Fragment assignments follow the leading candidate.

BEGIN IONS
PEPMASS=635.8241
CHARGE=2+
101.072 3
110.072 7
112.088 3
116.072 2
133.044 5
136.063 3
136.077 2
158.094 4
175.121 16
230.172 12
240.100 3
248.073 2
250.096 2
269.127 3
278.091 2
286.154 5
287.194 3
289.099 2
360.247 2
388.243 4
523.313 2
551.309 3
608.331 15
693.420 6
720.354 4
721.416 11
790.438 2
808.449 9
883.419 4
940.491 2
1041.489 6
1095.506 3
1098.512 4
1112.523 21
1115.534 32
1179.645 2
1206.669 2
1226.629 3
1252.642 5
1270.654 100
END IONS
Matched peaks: y1 at 175.121, y6 at 720.354, y7 at 883.419, b1 at 287.194, b2 at 388.243, b3 at 551.309, b4 at 608.331, b5 at 721.416, b6 at 808.449, y1-NH3 at 158.094, y2-NH3 at 286.154, b6-H2O at 790.438, a2 at 360.247, a3 at 523.313, a5 at 693.420, parent at 1270.654, imm(Q) at 101.072, imm(R-NH3) at 112.088, imm(C(cam)) at 133.044, imm(Y) at 136.077, cleaved tag at 230.172
Possible identities:
- [TMT6plex]-GTYGLSC[Carbamidomethyl]QR (prob. 0.99)
Modifications: a TMT 6/10/11-plex tag on the N-terminus and carbamidomethylation on C7 | Formula: C50[13C]4H88N15[15N]O17S | Theoretical neutral mass: 1269.6339 Da | Mass error: -0.2 ppm | Protein match: Apolipoprotein B-100 (APOB, P04114) | Position in protein: 1499-1507 | Organism: Homo sapiens | Neutral mass: 1269.634 Da

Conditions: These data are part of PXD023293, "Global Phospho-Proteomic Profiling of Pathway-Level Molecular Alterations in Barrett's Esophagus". Material from Homo sapiens was analysed. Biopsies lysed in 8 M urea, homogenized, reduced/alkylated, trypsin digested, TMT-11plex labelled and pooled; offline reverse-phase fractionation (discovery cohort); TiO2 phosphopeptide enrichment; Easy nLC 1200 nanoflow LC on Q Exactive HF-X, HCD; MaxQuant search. Experimental condition: material: esophageal biopsy; multiplexed: Barrett's esophagus, paired adjacent normal and non-Barrett's control biopsies. Proteins were cut into peptides with trypsin. Instrument = Q Exactive HF-X. Processing: isotope clusters collapsed and converted to charge 1; other peaks left as measured.